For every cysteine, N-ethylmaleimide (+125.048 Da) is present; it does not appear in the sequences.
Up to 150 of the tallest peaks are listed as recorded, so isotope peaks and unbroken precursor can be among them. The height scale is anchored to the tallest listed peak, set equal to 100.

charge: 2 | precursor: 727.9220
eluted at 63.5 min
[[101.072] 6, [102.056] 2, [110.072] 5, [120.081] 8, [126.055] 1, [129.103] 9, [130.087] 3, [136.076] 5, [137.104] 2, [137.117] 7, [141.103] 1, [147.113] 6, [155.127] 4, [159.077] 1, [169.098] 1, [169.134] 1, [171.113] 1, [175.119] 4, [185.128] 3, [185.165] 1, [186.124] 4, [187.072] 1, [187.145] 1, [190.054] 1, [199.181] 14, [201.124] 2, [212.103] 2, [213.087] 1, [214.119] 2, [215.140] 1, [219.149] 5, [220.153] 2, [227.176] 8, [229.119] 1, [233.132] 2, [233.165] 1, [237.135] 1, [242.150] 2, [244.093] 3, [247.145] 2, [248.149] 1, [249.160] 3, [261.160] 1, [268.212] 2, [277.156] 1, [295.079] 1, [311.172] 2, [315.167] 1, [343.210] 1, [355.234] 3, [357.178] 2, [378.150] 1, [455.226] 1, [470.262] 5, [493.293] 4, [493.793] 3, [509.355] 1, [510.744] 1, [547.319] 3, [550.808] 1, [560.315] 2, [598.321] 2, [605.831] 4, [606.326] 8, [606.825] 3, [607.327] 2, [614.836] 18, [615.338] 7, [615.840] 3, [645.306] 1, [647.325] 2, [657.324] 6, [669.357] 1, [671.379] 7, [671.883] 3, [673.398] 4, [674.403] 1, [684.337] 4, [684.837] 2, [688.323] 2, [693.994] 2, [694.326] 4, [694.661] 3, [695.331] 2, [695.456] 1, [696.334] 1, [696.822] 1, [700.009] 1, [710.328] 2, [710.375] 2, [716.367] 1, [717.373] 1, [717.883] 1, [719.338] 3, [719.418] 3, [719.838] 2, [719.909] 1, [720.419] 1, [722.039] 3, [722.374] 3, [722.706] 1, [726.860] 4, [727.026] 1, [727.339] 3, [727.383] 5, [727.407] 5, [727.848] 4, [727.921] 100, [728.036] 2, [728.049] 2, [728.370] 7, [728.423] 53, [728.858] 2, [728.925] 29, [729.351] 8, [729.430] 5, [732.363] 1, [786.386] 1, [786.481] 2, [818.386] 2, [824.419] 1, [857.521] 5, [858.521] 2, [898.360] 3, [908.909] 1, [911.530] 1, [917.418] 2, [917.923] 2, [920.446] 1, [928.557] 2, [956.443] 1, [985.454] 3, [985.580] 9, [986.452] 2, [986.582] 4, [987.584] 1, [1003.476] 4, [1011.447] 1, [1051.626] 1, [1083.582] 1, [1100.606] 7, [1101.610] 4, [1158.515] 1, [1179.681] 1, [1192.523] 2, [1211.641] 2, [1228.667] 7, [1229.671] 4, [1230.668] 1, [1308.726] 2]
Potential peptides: {"IIQDGAALLRQEK": 0.99}
Modified residues: none
Error: +2.9 ppm
Matched intensity: 48%
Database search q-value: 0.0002
Source protein: Serine/threonine-protein phosphatase 2B catalytic subunit 2 (Pp2B-14D, Q27889)
Location: 130-142
Protein's organism: Drosophila melanogaster
Precursor neutral mass: 1453.829 Da
Marked peaks: 727.92: p²⁺, 614.84: y11²⁺, 199.18: a2, 985.58: y9, 129.10: y1-H2O, 606.33: y11-NH3²⁺, 227.18: b2, 1100.61: y10, 671.38: y12²⁺, 1228.67: y11, 615.34: y11²⁺ isotope, 147.11: y1, 101.07: imm Q, 857.52: y7, 470.26: b4, 493.29: y9²⁺, 605.83: y11-H2O²⁺, 986.58: y9 isotope, 673.40: y5, 1101.61: y10 isotope, 1229.67: y11 isotope, 615.84: y11²⁺ 2nd isotope, 355.23: b3, 244.09: int QD, 606.83: y11-NH3²⁺ isotope, 493.79: y9²⁺ isotope, 671.88: y12²⁺ isotope, 185.13: int AL, 130.09: y1-NH3, 928.56: y8, 242.15: int IQ, 786.48: y6, 560.32: y4, 357.18: int IQD, 102.06: imm E, 598.32: b6, 858.52: y7 isotope, 1211.64: y11-NH3, 607.33: y11-NH3²⁺ 2nd isotope, 1308.73: b12, 911.53: y8-NH3, 987.58: y9 2nd isotope, 674.40: y5 isotope, 1083.58: y10-NH3, 1230.67: y11 2nd isotope, 1051.63: b10, 669.36: b7, 550.81: y10²⁺, 1179.68: b11

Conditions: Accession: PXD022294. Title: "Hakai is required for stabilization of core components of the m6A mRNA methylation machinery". The sample was taken from Drosophila melanogaster. Recorded for this sample: strain: S2R+; material: cells; silac mix: Hakai knockdown (heavy) vs lacZ control knockdown (light), forward. The enzyme used for digestion was trypsin. The spectra come from Q Exactive Plus, and fragmentation was by HCD.